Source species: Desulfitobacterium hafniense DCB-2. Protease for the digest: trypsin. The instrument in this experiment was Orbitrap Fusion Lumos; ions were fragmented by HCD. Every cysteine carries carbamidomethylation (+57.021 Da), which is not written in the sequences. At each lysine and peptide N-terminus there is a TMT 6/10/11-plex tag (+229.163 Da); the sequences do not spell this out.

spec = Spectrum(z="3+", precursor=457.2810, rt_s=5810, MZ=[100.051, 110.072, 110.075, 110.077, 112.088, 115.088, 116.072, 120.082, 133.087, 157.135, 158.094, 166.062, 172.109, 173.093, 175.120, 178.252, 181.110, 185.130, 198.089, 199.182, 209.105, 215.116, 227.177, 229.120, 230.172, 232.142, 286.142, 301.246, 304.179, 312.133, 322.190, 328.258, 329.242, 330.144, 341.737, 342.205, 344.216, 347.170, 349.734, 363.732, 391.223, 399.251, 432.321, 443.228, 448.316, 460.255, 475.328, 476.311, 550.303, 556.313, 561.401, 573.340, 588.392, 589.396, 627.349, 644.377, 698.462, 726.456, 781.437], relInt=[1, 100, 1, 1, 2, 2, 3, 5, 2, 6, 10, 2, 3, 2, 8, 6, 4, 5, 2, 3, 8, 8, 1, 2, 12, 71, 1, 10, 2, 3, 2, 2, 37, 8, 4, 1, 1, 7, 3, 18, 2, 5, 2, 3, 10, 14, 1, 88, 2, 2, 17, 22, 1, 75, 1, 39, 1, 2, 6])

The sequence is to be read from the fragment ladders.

The precursor's neutral mass is 1368.821 Da, given m/z 457.2810 and charge 3+.

y series | from C-terminus | start H2O + H+ (19.018):
y1 175.120: +156.102 = R
y2 232.142: +57.022 = G
y3 347.170: +115.028 = D
y4 460.255: +113.085 = L/I
y5 573.340: +113.085 = L/I
y6 644.377: +71.037 = A
y7 781.437: +137.060 = H
From the last y ion to the intact peptide (MH+): 588.39 = a gap (residues unknown)

b series, reading in from the N-terminus, initial value a proton (1.007):
b1 329.242: +328.235 = V with the terminal +229.16
b2 476.311: +147.069 = F
b3 589.396: +113.085 = L/I
b4 726.456: +137.060 = H

Result: VFIHALLDGR, 1368.808 Da (calculated). The masses do not tell L from I, so that choice is not read from the ladders.

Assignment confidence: very strong, 99%
Assigned peaks:
- Imm-H, 110.072
- Imm-R-NH3, 112.088
- Imm-F, 120.082
- int. AL-CO, 157.135
- y1-NH3, 158.094
- y1, 175.120
- int. HA-CO, 181.110
- int. AL, 185.130
- int. LL-CO, 199.182
- int. HA, 209.105
- y2-NH3, 215.116
- int. LL, 227.177
- int. LD, 229.120
- tag ion, 230.172
- y2, 232.142
- int. LDG, 286.142
- a1, 301.246
- int. IHA, 322.190
- b1, 329.242
- y3-NH3, 330.144
- int. LLD, 342.205
- y3, 347.170
- b4 2+, 363.732
- y7 2+, 391.223
- b5 2+, 399.251
- y4-NH3, 443.228
- a2, 448.316
- y4, 460.255
- b2, 476.311
- y5-NH3, 556.313
- a3, 561.401
- y5, 573.340
- b3, 589.396
- y6-NH3, 627.349
- y6, 644.377
- a4, 698.462
- b4, 726.456
- y7, 781.437